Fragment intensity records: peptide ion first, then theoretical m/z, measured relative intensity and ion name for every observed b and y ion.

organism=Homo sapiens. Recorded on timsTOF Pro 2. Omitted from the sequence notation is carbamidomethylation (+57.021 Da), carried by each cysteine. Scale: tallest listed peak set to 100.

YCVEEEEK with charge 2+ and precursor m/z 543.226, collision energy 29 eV
<peaks>
(324.101,78) "b2"
(405.198,55) "y3"
(534.241,33) "y4"
(663.283,92) "y5"
(762.352,100) "y6"
(922.382,69) "y7"
</peaks>

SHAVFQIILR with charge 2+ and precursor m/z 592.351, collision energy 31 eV
<peaks>
(225.098,36) "b2"
(296.135,59) "b3"
(395.204,40) "b4"
(514.371,15) "y4"
(642.430,24) "y5"
(670.331,39) "b6"
(789.498,67) "y6"
(888.567,78) "y7"
(896.499,30) "b8"
(959.604,100) "y8"
</peaks>

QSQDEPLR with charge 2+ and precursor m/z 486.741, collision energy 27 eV
<peaks>
(385.256,73) "y3"
(459.183,100) "b4"
(514.298,64) "y4"
(629.325,98) "y5"
(757.384,68) "y6"
(844.416,59) "y7"
</peaks>